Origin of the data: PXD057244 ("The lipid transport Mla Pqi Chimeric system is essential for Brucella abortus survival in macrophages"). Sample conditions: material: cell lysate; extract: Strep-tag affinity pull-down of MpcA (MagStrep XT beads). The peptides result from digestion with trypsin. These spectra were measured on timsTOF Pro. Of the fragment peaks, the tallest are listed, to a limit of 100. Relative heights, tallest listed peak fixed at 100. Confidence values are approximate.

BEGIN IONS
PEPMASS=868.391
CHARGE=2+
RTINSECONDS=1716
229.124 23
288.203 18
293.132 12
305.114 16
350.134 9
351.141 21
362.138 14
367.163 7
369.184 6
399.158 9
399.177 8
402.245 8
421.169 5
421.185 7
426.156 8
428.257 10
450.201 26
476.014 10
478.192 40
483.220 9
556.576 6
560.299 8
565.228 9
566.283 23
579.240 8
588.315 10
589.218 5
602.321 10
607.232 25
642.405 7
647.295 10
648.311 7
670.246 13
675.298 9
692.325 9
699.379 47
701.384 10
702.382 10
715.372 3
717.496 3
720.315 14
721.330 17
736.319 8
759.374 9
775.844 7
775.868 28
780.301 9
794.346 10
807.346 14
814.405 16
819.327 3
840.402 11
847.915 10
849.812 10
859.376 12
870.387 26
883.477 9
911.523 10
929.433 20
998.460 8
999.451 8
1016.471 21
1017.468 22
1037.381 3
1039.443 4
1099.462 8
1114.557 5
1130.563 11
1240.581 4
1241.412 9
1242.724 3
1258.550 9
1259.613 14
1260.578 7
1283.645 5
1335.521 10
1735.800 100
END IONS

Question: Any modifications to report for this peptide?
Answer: No, none to report.

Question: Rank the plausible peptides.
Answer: GEAGYEISDDPEANIR - high

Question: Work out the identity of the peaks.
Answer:
y2 288.203
y3 402.245
y5 602.321
y6 699.379
y7 814.405
y8 929.433
y9 1016.471
b5 478.192
b6 607.232
b7 720.315
b8 807.346
y9-H2O 998.460
y9-NH3 999.451
y11-H2O 1240.581
b6-H2O 589.218
a6 579.240
a7 692.325
p-H2O^2 859.376
int. GYE 350.134
int. EAGY 421.169
y9+i 1017.468

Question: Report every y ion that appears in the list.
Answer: y2, y3, y5, y6, y7, y8 and y9.

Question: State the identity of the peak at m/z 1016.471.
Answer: m/z 1016.471 = y9; the last 9 residues (SDDPEANIR), charge 1+.

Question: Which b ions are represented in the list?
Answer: b5, b6, b7 and b8.

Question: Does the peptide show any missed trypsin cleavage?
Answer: It has none.